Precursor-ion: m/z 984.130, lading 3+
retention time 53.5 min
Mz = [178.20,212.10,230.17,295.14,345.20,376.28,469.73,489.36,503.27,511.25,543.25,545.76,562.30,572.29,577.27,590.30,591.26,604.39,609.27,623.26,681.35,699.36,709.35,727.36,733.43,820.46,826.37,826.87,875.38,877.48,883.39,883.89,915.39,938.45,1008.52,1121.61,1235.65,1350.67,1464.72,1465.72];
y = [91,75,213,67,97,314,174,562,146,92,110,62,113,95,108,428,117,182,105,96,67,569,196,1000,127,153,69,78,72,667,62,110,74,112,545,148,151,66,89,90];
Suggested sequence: [TMT6plex]-DGTSHPNM[Oxidation]C[Carbamidomethyl]LQNDNLMGSEDLK[TMT6plex] [almost certain, 99%]
Share of listed intensity explained: 86%
Cleavages seen: 18 of 21
Precursor neutral mass: 2949.368 Da
Stretches of unproven order: G2-T3, P6-N7, L10-Q11
Peak assignments: PN internal 212.10 | cleaved tag 230.17 | b1 345.20 | y1 376.28 | b7++ 469.73 | y2 489.36 | b3 503.27 | b8++ 543.25 | a4 562.30 | b4-H2O 572.29 | b4 590.30 | y3 604.39 | b9++ 623.26 | a5 699.36 | b5-H2O 709.35 | b5 727.36 | y4 733.43 | y5 820.46 | y6 877.48 | b14++ 915.39 | b7 938.45 | y7 1008.52 | y8 1121.61 | y9 1235.65 | y10 1350.67 | y11 1464.72 | y11 iso1 1465.72

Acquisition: Derived from Mus musculus. Sample conditions: run type: fraction series; material: liver; genotype: Hlcs floxed; time: 24 h fasted; tmt mix: eGFP-injected control and iCre-injected Hlcs liver knockout; fraction: 20. The proteins had been digested by trypsin. The instrument was Orbitrap Fusion Lumos, and the fragmentation method was HCD.